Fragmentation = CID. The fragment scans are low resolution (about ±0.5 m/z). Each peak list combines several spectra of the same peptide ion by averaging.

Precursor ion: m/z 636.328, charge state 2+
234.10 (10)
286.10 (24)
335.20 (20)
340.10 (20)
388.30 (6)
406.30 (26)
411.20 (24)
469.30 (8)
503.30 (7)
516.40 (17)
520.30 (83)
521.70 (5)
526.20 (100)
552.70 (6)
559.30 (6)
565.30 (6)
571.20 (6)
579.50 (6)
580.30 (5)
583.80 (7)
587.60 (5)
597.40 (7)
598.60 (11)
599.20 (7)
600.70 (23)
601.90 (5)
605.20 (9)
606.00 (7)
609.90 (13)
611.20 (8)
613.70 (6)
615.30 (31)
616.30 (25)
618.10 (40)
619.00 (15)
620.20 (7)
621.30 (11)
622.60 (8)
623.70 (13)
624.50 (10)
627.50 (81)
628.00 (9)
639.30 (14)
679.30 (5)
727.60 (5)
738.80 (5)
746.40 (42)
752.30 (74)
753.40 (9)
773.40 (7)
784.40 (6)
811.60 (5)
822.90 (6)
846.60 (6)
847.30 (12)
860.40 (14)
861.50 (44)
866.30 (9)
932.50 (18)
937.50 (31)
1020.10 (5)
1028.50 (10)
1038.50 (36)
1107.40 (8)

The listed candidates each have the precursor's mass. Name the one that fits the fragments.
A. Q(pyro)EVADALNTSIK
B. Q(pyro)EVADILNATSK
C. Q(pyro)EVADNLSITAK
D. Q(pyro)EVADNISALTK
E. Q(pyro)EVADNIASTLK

B
b and y ions with a match: 8 for A, 16 for B, 8 for C, 8 for D and 8 for E.

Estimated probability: 0.99
Fragment annotation: y2 234.10; y3 335.20; y4 406.30; y5 520.30; y7 746.40; y8 861.50; y9 932.50; y10++ 516.40; b3 340.10; b4 411.20; b5 526.20; b6 639.30; b7 752.30; b8 866.30; b9 937.50; b10 1038.50; y4-H2O 388.30; y5-NH3 503.30; b6-H2O 621.30; precursor-H2O++ 627.50; b7 iso1 753.40